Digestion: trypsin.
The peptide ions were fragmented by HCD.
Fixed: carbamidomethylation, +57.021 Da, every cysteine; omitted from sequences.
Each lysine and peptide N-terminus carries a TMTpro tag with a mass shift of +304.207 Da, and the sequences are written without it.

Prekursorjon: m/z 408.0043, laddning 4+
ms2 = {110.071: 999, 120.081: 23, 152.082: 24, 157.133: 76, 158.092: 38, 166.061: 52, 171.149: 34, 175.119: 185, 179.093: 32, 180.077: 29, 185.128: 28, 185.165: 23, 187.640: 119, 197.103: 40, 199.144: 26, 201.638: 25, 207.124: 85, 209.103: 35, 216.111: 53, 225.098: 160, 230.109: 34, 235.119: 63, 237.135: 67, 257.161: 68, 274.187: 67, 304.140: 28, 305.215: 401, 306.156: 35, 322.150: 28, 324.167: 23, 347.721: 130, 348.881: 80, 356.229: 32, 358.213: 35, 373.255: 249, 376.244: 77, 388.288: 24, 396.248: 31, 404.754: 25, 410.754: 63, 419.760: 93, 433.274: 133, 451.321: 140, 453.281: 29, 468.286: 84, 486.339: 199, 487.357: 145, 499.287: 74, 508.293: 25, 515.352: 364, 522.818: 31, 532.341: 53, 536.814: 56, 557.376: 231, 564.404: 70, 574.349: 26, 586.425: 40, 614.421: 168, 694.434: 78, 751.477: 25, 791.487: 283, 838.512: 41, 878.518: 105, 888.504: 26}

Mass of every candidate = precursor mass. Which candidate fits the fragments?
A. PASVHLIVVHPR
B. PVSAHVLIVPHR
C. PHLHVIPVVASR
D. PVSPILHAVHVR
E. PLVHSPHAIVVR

Candidate E: PLVHSPHAIVVR. A count of matched b and y ions gives 3 for A, 2 for B, 1 for C, 2 for D and 20 for E.

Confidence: 0.99
Marked peaks:
- y1 +R, 175.119
- y2 +V, 274.187
- y3 +V, 373.255
- y4 +I, 486.339
- y5 +A, 557.376
- y6 +H, 694.434
- y6++, 347.721
- y7 +P, 791.487
- y7++, 396.248
- y8 +S, 878.518
- y9++ +H, 508.293
- b2 +PL, 515.352
- b3 +V, 614.421
- b4 +H, 751.477
- b4++, 376.244
- b5 +S, 838.512
- b5++, 419.760
- b6++ +P, 468.286
- b7++ +H, 536.814
- b7+++, 358.213
- y1-NH3, 158.092
- y2-NH3, 257.161
- y3-NH3, 356.229
- y9-H2O++, 499.287
- b5-H2O++, 410.754
- a2, 487.357
- a3, 586.425
- internal-AI-CO, 157.133
- internal-VV-CO, 171.149
- internal-AI, 185.128
- internal-HS-CO, 197.103
- internal-VV, 199.144
- internal-PH-CO, 207.124
- internal-HA, 209.103
- internal-HS, 225.098
- internal-PH, 235.119
- internal-VH, 237.135
- internal-HSP-H2O, 304.140
- internal-PHA, 306.156
- internal-HSP, 322.150
- internal-VHS, 324.167
- H immonium, 110.071
- tag ion, 305.215